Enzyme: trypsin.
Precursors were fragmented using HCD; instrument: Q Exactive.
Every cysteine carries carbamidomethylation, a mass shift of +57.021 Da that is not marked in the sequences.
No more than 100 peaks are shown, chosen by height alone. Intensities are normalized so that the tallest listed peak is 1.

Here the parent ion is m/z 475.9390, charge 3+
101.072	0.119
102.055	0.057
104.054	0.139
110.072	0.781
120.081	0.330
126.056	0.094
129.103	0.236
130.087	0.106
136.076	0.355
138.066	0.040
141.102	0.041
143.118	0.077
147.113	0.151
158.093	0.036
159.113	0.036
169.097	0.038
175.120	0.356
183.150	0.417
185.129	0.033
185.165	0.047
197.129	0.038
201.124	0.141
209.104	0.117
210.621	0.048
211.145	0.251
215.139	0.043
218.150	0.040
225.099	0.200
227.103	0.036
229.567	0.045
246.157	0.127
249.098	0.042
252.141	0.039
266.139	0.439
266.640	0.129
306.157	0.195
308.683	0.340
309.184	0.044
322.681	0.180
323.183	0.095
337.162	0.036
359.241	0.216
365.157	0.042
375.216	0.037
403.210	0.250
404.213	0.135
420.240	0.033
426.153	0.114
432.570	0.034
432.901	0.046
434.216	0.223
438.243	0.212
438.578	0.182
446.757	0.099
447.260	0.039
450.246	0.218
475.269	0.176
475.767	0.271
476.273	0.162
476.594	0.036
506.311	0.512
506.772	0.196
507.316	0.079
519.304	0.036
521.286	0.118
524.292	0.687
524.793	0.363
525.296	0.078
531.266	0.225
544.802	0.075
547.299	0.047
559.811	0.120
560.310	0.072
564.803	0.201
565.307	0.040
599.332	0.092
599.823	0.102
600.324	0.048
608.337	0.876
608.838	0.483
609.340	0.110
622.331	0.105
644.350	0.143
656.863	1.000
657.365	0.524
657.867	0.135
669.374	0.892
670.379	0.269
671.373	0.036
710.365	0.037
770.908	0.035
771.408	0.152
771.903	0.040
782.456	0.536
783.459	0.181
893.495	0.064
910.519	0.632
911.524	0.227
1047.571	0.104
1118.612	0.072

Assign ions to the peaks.
m/z 101.072: immonium Q
m/z 110.072: immonium H
m/z 120.081: immonium F
m/z 136.076: immonium Y
m/z 141.102: internal PA-CO
m/z 158.093: y_1-NH3
m/z 169.097: internal PA
m/z 175.120: y_1
m/z 183.150: a_2
m/z 185.129: internal LA
m/z 209.104: internal AH
m/z 211.145: b_2
m/z 246.157: y_2
m/z 306.157: internal PAH
m/z 322.681: b_6²⁺
m/z 323.183: b_6²⁺ M+1
m/z 337.162: internal AHQ
m/z 359.241: y_3
m/z 403.210: internal PPAH
m/z 404.213: internal PPAH M+1
m/z 434.216: internal PAHQ
m/z 438.243: y_11³⁺
m/z 438.578: y_11³⁺ M+1
m/z 450.246: internal AHQI
m/z 506.311: y_4
m/z 507.316: y_4 M+1
m/z 524.292: y_8²⁺
m/z 524.793: y_8²⁺ M+1
m/z 525.296: y_8²⁺ M+2
m/z 531.266: internal PPAHQ
m/z 547.299: internal PAHQI
m/z 559.811: y_9²⁺
m/z 560.310: y_9²⁺ M+1
m/z 599.823: y_10-NH3²⁺
m/z 600.324: y_10-NH3²⁺ M+1
m/z 608.337: y_10²⁺
m/z 608.838: y_10²⁺ M+1
m/z 609.340: y_10²⁺ M+2
m/z 644.350: b_6
m/z 656.863: y_11²⁺
m/z 657.365: y_11²⁺ M+1
m/z 657.867: y_11²⁺ M+2
m/z 669.374: y_5
m/z 670.379: y_5 M+1
m/z 710.365: internal PAHQIY
m/z 782.456: y_6
m/z 783.459: y_6 M+1
m/z 893.495: y_7-NH3
m/z 910.519: y_7
m/z 911.524: y_7 M+1
m/z 1047.571: y_8
m/z 1118.612: y_9

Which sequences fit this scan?
1) IPPAHQIYFLAR | 99%